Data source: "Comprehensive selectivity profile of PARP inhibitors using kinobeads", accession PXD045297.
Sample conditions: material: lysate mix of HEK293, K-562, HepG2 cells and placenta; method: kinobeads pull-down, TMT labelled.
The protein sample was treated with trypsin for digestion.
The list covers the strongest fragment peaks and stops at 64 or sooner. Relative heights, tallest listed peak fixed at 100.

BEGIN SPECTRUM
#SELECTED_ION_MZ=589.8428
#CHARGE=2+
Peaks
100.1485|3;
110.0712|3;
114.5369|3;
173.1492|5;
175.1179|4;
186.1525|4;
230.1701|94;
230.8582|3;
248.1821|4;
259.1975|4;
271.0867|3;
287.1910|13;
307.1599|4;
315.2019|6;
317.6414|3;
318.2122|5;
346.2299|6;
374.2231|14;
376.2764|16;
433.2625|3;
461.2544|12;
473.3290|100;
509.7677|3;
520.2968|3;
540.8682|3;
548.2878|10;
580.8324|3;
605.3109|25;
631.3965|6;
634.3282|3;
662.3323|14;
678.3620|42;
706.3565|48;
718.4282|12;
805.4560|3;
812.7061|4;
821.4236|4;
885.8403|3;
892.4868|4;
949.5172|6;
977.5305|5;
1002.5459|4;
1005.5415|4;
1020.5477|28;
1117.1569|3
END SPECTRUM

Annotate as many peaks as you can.
376.2764 → y1
473.3290 → y2
631.3965 → y4
718.4282 → y5
805.4560 → y6
892.4868 → y7
287.1910 → b1
374.2231 → b2
461.2544 → b3
548.2878 → b4
605.3109 → b5
706.3565 → b6
259.1975 → a1
346.2299 → a2
433.2625 → a3
678.3620 → a6
580.8324 → precursor-H2O^2+
230.1701 → whole tag

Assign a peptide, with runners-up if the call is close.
{"(+229.16)-GSSSGTPK(+229.16)": "99%"}